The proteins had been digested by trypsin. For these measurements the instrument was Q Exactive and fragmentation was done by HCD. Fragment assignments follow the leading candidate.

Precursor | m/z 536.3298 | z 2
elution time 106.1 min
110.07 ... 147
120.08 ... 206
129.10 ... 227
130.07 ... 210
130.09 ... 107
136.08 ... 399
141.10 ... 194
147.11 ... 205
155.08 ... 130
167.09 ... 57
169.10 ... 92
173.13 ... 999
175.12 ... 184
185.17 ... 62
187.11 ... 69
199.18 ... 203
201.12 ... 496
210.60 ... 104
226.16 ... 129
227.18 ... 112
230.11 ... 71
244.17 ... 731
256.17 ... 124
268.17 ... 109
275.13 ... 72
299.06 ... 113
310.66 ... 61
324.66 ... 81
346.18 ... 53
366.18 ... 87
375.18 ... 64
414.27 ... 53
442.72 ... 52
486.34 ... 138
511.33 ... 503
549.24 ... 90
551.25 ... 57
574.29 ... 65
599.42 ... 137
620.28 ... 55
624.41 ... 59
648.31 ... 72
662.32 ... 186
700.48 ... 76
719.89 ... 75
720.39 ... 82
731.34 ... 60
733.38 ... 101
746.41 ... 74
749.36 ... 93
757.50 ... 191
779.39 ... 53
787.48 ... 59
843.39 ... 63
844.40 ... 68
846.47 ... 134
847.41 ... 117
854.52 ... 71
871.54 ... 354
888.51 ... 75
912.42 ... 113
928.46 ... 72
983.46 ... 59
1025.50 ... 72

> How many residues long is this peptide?
10 residues.

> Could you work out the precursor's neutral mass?
The m/z less the proton mass (1.00728), all multiplied by 2, is 1070.645 Da.

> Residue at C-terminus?
Arginine [R].

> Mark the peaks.
173.13 = a2 | 175.12 = y1 | 201.12 = b2 | 486.34 = y4 | 599.42 = y5 | 700.48 = y6 | 757.50 = y7 | 854.52 = y8-NH3 | 871.54 = y8

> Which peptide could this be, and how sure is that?
SLNGTIVIVR (prob. 0.99)

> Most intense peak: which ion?
Ion: a2. m/z: 173.13. Corresponds to the first 2 residues (SL), charge 1+, minus CO.